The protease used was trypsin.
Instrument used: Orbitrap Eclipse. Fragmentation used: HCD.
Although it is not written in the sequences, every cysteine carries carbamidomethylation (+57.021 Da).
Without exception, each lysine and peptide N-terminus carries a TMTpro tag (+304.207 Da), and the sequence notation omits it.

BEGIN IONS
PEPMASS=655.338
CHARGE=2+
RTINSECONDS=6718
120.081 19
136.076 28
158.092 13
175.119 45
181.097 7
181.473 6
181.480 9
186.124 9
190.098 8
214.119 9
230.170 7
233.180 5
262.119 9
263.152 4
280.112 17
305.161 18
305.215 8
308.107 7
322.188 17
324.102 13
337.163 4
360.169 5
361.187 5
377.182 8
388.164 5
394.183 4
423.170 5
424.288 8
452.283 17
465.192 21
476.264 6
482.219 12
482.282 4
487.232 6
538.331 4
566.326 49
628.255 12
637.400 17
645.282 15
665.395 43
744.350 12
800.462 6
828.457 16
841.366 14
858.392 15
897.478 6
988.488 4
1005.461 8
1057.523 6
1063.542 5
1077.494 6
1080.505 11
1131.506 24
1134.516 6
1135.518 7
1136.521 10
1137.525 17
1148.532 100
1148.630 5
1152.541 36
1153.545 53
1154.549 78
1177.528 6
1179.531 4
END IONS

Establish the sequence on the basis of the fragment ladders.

The precursor ion (m/z 655.338, charge 2+) has a neutral mass of 1308.661 Da.

y ions, from the C-terminus, starting at water plus a proton (19.018):
y1 175.119: +156.101 = R
y2 322.188: +147.069 = F
y3 482.219: +160.031 = C(+57.02)
y4 645.282: +163.063 = Y
y5 744.350: +99.068 = V
y6 858.392: +114.042 = N
Remainder from the last y ion to MH+: 451.28 = F with the terminal +304.21

b series (read from the N-terminus; start 1.007, a proton):
b1 452.283: +451.276 = F with the terminal +304.21
b2 566.326: +114.043 = N
b3 665.395: +99.069 = V
b4 828.457: +163.062 = Y
b5 988.488: +160.031 = C(+57.02)
Subtract the last b ion from the whole peptide (MH+, less water): 303.17 = a gap that could be F + R

matched_peptide = FNVYCFR; calculated_mass = 1308.661 Da.

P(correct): 99%
Peaks accounted for: y(1)+ 175.119; y(2)+ 322.188; y(3)+ 482.219; y(4)+ 645.282; y(5)+ 744.350; y(6)+ 858.392; b(1)+ 452.283; b(2)+ 566.326; b(3)+ 665.395; b(4)+ 828.457; b(5)+ 988.488; y(1)-NH3+ 158.092; y(2)-NH3+ 305.161; y(3)-NH3+ 465.192; y(4)-NH3+ 628.255; y(6)-NH3+ 841.366; a(1)+ 424.288; a(2)+ 538.331; a(3)+ 637.400; a(4)+ 800.462; int NV-CO 186.124; int NV 214.119; int CF-CO 280.112; int CF 308.107; int YC 324.102; int NVY 377.182; int VYC 423.170; immonium F 120.081; immonium Y 136.076; tag ion 305.215